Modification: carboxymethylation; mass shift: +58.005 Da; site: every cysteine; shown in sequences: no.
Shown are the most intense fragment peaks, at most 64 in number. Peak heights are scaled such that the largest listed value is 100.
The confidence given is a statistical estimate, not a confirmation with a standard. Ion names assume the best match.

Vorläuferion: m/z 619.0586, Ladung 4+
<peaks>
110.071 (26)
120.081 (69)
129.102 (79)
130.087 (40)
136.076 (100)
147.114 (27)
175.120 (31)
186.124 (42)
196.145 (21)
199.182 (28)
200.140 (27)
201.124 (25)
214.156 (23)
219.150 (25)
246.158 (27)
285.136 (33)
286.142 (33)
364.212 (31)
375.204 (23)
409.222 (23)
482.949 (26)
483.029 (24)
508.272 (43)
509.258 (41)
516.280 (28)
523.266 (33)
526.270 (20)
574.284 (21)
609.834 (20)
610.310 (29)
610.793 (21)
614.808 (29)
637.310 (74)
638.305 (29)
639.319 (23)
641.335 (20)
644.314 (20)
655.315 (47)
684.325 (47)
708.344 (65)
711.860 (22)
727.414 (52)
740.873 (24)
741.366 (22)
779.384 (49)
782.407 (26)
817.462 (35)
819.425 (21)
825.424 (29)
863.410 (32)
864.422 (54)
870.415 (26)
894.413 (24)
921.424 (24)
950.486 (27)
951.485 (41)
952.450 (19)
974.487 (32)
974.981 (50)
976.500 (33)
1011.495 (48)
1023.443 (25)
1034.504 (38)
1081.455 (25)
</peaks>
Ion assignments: no ion series assigned
Proposed peptide: no peptide assigned
Precursor neutral mass: 2472.205 Da

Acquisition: The biological material was derived from Homo sapiens. Sample details: material: immortalized podocytes, streptavidin pulldown; treatment: BioID bait Cdc42; genotype: wild type. Enzymatic digestion was performed using trypsin. These spectra were measured on Orbitrap Fusion.